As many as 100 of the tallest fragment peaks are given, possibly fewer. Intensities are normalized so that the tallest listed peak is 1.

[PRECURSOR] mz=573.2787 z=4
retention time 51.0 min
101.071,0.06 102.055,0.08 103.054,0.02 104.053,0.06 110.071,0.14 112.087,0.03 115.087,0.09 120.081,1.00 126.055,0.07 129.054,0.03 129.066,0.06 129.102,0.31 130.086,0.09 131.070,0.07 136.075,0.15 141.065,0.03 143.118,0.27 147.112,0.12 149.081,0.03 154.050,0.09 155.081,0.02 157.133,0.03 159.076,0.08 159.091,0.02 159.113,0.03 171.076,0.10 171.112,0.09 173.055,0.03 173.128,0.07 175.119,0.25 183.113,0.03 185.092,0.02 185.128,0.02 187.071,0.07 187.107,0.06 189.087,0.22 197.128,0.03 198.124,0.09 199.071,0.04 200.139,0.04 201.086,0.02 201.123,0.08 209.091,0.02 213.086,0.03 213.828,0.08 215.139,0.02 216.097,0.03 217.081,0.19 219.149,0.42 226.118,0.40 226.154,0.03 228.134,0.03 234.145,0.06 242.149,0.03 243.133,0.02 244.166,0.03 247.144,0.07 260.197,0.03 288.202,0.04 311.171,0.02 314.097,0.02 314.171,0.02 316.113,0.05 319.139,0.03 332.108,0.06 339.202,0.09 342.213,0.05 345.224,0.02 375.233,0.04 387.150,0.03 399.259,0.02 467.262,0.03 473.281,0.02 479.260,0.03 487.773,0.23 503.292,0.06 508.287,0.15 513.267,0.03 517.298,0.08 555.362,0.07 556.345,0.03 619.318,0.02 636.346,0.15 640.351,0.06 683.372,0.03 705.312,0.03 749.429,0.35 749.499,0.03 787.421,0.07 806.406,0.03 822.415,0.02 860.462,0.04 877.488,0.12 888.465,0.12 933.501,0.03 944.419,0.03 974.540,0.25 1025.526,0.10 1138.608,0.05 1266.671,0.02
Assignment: FVSETDDMVQLHTFHQSLR, very strong, 99%
Calculated monoisotopic mass: 2289.0848 Da; Precursor mass error: +0.4 ppm; Explained intensity: 33%; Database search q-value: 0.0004; From protein: Centrosomal protein of 128 kDa (Cep128, Q8BI22); Location: 150-168; Measured neutral mass: 2289.086 Da; Residues the ladder does not order: F1-V2, S3-D6, D7-M8
Interpreted peaks: [(175.119, "y1"), (288.202, "y2"), (375.233, "y3"), (503.292, "y4"), (640.351, "y5"), (787.421, "y6"), (888.465, "y7"), (1025.526, "y8"), (513.267, "y8²⁺"), (1138.608, "y9"), (1266.671, "y10"), (683.372, "y11²⁺"), (806.406, "y13²⁺"), (247.144, "b2"), (219.149, "a2"), (314.097, "internal TDD-H2O"), (332.108, "internal TDD"), (101.071, "immonium Q"), (102.055, "immonium E"), (104.053, "immonium M"), (110.071, "immonium H"), (112.087, "immonium R-NH3"), (120.081, "immonium F")]
Likely co-fragmented peptide: AVPQLQGYLR [z=2] - b2 171.112, y4 508.287, y5 636.346, y6 749.429, y7 877.488, y8 974.540

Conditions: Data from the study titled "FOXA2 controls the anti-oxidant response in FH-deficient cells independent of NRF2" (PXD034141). The sample originates from Mus musculus. Enzymatic digestion was performed using trypsin. MS/MS on Q Exactive HF, fragmentation by HCD.